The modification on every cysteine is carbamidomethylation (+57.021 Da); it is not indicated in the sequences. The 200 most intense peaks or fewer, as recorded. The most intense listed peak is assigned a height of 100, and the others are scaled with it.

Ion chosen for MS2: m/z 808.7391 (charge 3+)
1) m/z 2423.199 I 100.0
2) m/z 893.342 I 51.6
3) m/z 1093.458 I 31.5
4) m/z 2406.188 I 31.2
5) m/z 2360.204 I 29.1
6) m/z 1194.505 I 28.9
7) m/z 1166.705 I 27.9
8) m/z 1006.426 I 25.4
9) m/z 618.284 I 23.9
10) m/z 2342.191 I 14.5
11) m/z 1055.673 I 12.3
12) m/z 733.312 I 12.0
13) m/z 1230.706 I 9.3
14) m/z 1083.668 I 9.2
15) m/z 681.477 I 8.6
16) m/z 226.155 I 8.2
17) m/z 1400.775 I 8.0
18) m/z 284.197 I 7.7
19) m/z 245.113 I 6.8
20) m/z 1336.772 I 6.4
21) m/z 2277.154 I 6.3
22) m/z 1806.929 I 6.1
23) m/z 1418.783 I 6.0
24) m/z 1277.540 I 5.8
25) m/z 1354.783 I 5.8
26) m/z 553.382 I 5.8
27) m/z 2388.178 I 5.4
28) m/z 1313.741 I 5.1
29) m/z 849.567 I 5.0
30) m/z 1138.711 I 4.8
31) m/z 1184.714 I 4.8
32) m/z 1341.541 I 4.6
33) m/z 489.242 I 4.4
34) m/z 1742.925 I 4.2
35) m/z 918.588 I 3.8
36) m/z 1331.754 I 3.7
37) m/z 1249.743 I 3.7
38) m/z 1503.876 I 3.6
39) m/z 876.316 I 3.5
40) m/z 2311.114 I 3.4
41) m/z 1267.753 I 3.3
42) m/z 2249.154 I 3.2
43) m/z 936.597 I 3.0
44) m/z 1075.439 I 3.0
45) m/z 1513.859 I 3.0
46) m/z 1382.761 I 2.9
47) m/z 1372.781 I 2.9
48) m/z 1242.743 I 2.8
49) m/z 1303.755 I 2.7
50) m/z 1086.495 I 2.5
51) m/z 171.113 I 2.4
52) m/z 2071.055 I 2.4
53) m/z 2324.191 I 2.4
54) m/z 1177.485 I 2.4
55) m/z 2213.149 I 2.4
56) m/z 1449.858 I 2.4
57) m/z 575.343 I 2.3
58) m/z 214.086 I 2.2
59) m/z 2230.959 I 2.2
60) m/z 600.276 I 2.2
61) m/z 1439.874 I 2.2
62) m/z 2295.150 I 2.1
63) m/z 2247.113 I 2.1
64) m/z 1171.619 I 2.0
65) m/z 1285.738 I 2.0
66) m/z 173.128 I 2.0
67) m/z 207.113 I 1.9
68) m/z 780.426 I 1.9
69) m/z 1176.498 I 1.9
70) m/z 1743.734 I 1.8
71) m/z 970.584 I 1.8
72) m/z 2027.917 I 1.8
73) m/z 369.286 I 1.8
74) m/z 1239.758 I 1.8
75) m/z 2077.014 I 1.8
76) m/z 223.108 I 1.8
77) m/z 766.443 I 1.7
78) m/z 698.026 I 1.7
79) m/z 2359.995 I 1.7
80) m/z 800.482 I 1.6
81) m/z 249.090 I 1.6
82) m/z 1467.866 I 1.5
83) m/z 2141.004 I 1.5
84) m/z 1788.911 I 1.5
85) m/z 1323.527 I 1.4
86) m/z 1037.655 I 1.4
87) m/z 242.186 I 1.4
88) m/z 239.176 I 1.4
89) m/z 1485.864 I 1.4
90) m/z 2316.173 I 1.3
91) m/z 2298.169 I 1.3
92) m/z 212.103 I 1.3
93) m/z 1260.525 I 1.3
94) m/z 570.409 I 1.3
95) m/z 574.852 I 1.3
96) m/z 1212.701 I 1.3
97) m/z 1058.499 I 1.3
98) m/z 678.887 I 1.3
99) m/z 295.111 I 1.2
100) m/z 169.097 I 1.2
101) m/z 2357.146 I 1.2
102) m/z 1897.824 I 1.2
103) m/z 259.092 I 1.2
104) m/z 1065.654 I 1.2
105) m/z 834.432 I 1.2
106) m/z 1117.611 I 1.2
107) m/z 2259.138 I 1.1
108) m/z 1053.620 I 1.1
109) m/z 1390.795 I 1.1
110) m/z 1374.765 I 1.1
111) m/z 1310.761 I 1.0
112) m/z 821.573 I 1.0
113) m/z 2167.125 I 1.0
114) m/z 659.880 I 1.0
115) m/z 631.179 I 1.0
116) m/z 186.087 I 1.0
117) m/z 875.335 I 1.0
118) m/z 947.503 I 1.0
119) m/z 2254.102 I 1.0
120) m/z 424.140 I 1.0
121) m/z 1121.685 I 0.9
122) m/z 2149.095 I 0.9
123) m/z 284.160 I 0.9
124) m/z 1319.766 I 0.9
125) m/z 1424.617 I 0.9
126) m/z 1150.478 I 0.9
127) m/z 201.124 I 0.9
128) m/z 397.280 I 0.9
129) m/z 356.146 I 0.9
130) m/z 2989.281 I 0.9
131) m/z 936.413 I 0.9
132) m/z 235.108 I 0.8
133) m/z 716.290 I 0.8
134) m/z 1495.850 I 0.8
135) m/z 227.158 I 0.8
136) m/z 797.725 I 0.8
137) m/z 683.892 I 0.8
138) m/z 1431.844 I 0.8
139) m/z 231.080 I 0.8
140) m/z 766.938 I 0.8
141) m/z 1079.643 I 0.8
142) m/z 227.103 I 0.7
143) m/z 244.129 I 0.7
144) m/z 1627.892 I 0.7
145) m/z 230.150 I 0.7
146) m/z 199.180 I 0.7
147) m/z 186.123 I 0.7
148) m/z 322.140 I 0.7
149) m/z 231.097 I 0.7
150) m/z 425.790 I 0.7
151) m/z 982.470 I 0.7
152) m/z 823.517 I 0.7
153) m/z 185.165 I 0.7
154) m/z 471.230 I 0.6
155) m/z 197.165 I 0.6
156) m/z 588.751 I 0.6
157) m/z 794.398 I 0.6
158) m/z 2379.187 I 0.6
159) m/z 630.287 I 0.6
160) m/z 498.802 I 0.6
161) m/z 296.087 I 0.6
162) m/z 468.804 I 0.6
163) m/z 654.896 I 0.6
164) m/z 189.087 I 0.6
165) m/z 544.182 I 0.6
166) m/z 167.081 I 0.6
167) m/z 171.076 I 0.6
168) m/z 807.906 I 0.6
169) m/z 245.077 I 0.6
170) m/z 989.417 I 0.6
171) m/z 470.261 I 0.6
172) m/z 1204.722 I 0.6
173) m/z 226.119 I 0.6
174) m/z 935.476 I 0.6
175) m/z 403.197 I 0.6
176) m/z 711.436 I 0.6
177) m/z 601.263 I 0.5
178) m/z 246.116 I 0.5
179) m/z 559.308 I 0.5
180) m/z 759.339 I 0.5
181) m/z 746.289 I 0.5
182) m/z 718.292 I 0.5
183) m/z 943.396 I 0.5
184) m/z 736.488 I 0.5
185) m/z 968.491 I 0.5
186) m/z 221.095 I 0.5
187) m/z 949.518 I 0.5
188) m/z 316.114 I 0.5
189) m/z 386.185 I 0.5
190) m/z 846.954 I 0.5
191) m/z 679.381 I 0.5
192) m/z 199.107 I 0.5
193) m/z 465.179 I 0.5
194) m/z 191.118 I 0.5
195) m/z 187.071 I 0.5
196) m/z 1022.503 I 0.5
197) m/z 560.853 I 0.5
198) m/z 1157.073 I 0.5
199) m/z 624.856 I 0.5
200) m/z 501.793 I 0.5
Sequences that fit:
1. LGLIRKPASFM[+15.9949]TSICDERGQE (0.99)
Mass error: +0.7 ppm | Cleavages seen: 18 of 20 | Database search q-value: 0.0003 | Species: Homo sapiens | Precursor neutral mass: 2423.195 Da | Residues the ladder does not order: P7-A8, R18-G19
What each peak is: 169.10 PA internal, 171.08 TS-H2O internal, 171.11 b2, 173.13 SI-CO internal, 186.09 GQ internal, 189.09 TS internal, 201.12 SI internal, 207.11 SF-CO internal, 221.10 M[+15.9949]T-CO internal, 226.16 KP internal, 227.16 KP internal isotope, 231.08 M[+15.9949]T-H2O internal, 235.11 SF internal, 245.08 DE internal, 249.09 M[+15.9949]T internal, 259.09 y2-NH3, 284.20 b3, 295.11 FM[+15.9949] internal, 316.11 y3-NH3, 369.29 a4, 397.28 b4, 403.20 PASF internal, 468.80 b9²⁺, 471.23 y4-H2O, 489.24 y4, 553.38 b5, 588.75 y10-H2O²⁺, 600.28 y5-H2O, 601.26 y5-NH3, 618.28 y5, 681.48 b6, 716.29 y6-NH3, 733.31 y6, 766.44 b14²⁺, 766.94 b14²⁺ isotope, 821.57 a8, 849.57 b8, 875.34 y7-H2O, 876.32 y7-NH3, 893.34 y7, 918.59 b9-H2O, 936.41 y16²⁺, 936.60 b9, 968.49 b17²⁺, 1006.43 y8, 1055.67 a10, 1065.65 b10-H2O, 1075.44 y9-H2O, 1083.67 b10, 1093.46 y9, 1166.71 b11-CH4SO, 1176.50 y10-H2O, 1177.49 y10-NH3, 1194.51 y10, 1212.70 b11-H2O, 1230.71 b11, 1267.75 b12-CH4SO, 1277.54 y11-CH4SO, 1303.76 a12, 1313.74 b12-H2O, 1323.53 y11-H2O, 1331.75 b12, 1341.54 y11, 1354.78 b13-CH4SO, 1390.80 a13, 1400.78 b13-H2O, 1418.78 b13, 1424.62 y12-CH4SO, 1467.87 b14-CH4SO, 1513.86 b14-H2O, 1627.89 b15-CH4SO, 1742.93 b16-CH4SO, 1743.73 y15, 1788.91 b16-H2O, 1806.93 b16, 2027.92 y17, 2077.01 y18-CH4SO, 2141.00 y18, 2149.10 b19, 2213.15 b20-CH4SO, 2247.11 y20-CH4SO, 2249.15 a20, 2254.10 y19, 2259.14 b20-H2O, 2277.15 b20, 2311.11 y20

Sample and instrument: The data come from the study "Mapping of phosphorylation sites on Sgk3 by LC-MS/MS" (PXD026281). Biological source: Homo sapiens. Recorded for this sample: strain: HEK 293T cells (expression host); material: purified recombinant Sgk3 protein; extract: GluC digest. Digestion was done with Glu-C. Instrument for these spectra: Q Exactive. Multiply charged fragments may be listed at their singly charged m/z, since the data were charge-deconvoluted.